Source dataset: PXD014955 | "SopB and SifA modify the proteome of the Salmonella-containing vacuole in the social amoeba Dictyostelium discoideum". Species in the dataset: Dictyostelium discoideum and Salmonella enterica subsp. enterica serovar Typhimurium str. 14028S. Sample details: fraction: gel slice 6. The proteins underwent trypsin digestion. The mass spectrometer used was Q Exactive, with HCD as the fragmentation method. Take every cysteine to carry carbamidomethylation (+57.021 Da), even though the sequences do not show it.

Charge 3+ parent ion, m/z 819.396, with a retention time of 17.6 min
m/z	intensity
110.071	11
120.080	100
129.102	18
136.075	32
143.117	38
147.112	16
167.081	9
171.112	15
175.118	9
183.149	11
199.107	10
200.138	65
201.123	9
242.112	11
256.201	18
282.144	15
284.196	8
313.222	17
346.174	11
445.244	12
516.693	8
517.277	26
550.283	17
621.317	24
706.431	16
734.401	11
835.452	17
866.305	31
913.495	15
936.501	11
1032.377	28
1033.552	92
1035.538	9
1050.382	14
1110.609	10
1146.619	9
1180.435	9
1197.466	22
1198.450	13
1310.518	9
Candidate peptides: {"[Carbamyl]-MGYAGNNDPSFIIPTTIATQSSK": "75%", "anything else": "25%"}
Annotation:
* 147.112 = y1
* 550.283 = y5
* 621.317 = y6
* 734.401 = y7
* 835.452 = y8
* 936.501 = y9
* 1033.552 = y10
* 517.277 = y10++
* 1146.619 = y11
* 866.305 = b8
* 1050.382 = b10
* 1197.466 = b11
* 129.102 = y1-H2O
* 1032.377 = b10-H2O
* 1180.435 = b11-NH3
* 171.112 = internal PT-CO
* 199.107 = internal PT
* 445.244 = internal PSFI
* 120.080 = imm(F)
* 136.075 = imm(Y)